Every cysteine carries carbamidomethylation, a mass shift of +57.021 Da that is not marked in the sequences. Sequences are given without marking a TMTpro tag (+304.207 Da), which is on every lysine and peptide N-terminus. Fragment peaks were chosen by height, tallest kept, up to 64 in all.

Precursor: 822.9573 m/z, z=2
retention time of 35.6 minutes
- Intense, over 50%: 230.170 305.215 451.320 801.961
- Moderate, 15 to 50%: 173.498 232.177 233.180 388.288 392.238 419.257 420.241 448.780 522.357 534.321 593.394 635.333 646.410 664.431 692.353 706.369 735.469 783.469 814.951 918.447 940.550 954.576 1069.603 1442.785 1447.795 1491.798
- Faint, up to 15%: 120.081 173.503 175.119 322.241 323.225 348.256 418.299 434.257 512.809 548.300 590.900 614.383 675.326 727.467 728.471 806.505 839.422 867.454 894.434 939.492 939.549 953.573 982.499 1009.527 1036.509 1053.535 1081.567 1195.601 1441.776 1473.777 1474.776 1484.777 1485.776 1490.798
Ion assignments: intact tag at 305.215 | b1 at 419.257 | y1 at 451.320 | b2 at 548.300 | y2 at 614.383 | b3 at 635.333 | b4 at 706.369 | y3 at 727.467 | b6 at 918.447 | y5 at 939.549
Putative IDs:
- NESAPDLYK [99%]
Mass error: -0.9 ppm
Bonds covered: 7 of 8
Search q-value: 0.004
Precursor neutral mass: 1643.900 Da
Residues whose order the peaks leave open: P5-D6

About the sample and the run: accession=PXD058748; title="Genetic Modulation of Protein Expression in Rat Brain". Species: Rattus norvegicus. The sample: material: whole brain. Protease: trypsin. These are HCD spectra acquired on Orbitrap Fusion.